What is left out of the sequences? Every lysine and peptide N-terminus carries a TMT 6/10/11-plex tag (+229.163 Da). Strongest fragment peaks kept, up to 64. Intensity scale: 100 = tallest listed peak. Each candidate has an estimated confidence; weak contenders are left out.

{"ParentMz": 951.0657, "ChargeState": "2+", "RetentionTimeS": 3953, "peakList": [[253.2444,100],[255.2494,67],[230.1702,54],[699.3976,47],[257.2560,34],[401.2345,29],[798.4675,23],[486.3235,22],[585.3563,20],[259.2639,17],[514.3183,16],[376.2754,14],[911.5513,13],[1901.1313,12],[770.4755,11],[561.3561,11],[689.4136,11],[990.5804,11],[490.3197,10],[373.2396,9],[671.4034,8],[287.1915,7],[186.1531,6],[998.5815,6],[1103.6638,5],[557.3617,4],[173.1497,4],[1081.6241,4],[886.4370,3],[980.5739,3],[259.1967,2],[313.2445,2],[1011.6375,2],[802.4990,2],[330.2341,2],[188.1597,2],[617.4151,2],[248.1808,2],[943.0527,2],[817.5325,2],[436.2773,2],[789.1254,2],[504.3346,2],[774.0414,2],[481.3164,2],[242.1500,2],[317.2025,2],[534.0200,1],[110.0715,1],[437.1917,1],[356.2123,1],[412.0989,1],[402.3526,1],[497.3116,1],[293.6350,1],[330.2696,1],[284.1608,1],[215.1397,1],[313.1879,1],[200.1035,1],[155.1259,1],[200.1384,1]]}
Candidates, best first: {"GNIANVISTIQANK": 0.99}
Modifications: only the fixed ones
Chemical formula: C77[13C]8H147N21[15N]2O25
Backbone bonds with an ion: 13 of 13
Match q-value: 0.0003
From protein: Eukaryotic translation initiation factor 3 subunit M (KIW84_011694, A0A9D5BFP1)
Order not shown by the fragments: none
Assigned peaks: 376.2754 y1, 490.3197 y2, 561.3561 y3, 689.4136 y4, 802.4990 y5, 990.5804 y7, 1103.6638 y8, 287.1915 b1, 401.2345 b2, 514.3183 b3, 585.3563 b4, 699.3976 b5, 798.4675 b6, 911.5513 b7, 998.5815 b8, 671.4034 y4-H2O, 980.5739 b8-H2O, 1081.6241 b9-H2O, 259.1967 a1, 373.2396 a2, 486.3235 a3, 557.3617 a4, 770.4755 a6, 1901.1313 precursor, 200.1035 internal-QA, 215.1397 internal-TI, 242.1500 internal-IQ, 313.1879 internal-IQA, 230.1702 cleaved tag

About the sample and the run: Derived from Lathyrus oleraceus subsp. oleraceus. Proteolytic enzyme: trypsin. The experiment used Q Exactive as its mass spectrometer.